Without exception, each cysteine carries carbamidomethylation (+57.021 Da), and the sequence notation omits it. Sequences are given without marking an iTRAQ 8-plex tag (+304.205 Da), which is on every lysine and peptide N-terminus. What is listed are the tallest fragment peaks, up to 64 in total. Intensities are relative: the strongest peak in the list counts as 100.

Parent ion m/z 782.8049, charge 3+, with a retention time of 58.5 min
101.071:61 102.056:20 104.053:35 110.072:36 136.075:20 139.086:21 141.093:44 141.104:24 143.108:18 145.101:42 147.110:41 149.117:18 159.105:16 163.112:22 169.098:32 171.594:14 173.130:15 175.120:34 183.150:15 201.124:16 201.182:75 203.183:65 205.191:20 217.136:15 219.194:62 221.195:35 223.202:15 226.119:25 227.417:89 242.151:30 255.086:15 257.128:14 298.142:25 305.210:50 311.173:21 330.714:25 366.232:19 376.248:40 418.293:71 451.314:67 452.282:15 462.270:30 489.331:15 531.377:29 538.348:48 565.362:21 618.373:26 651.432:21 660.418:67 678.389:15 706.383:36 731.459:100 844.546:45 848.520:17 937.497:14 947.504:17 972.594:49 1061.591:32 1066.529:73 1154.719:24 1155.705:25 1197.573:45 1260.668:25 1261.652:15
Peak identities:
- y1 +K, 451.314
- y2 +N, 565.362
- y7, 1061.591
- b1 +L, 418.293
- b2 +L, 531.377
- b3 +E, 660.418
- b4 +A, 731.459
- b5 +L, 844.546
- b6 +Q, 972.594
- y6-NH3, 947.504
- b8-H2O, 1154.719
- b8-NH3, 1155.705
- immonium Q, 101.071
- immonium E, 102.056
- cleaved tag, 305.210
Sequences that fit:
- LLEALQLSLPAEAQNK, 90%
Calculated mass: 2345.3780 Da | Precursor mass error: +6.3 ppm | Matched intensity: 32% | Taxon: Capra hircus

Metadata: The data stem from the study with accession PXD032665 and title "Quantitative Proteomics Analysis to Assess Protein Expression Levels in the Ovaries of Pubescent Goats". Material from Capra hircus was analysed. Experimental condition: strain: Anhui white goat; material: ovary; itraq mix: prepubertal and pubertal ovaries. Proteins were proteolysed with trypsin. Data acquired on Q Exactive HF.